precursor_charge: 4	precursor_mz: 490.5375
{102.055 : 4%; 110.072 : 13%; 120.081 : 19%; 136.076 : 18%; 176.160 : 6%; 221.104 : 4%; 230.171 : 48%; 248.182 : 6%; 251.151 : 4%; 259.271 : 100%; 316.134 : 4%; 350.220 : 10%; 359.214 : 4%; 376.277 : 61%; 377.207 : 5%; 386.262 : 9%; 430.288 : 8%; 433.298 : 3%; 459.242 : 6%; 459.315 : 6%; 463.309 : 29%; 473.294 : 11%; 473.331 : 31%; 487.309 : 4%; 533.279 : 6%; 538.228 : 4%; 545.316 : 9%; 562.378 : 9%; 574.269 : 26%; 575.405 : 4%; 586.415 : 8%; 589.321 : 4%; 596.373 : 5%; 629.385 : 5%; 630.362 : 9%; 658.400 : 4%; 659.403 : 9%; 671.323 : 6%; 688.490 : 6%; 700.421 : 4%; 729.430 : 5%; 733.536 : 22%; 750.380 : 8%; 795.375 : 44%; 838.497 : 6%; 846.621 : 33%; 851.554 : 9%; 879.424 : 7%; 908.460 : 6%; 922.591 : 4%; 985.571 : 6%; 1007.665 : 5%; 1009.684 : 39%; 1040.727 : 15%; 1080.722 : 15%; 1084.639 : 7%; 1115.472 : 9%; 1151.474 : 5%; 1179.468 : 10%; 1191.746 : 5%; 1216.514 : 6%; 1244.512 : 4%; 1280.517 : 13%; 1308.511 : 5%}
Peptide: VLHLDGDEAYLK[TMT6plex]K[TMT6plex] [0.99]
Modified residues: a TMT 6/10/11-plex tag on K12 and a TMT 6/10/11-plex tag on K13
Backbone bonds with an ion: 8 of 12
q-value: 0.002
From protein: Sporulation-specific protease YabG (yabG, P37548)
Precursor neutral mass: 1958.121 Da
Fragment assignments:
102.055,imm(E)
110.072,imm(H)
136.076,imm(Y)
230.171,whole tag
350.220,b3
376.277,y1
463.309,b4
733.536,y2
750.380,b7
846.621,y3
879.424,b8
1009.684,y4
1080.722,y5
1191.746,y6-H2O

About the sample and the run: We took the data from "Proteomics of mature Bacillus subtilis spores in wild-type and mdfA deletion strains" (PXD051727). Sample organism: Bacillus subtilis PY79. The sample: strain: PY79; material: mature spores; extract: high pH reversed-phase peptide fraction; fraction: 3. Digestion was done with trypsin. The instrument was Orbitrap Fusion.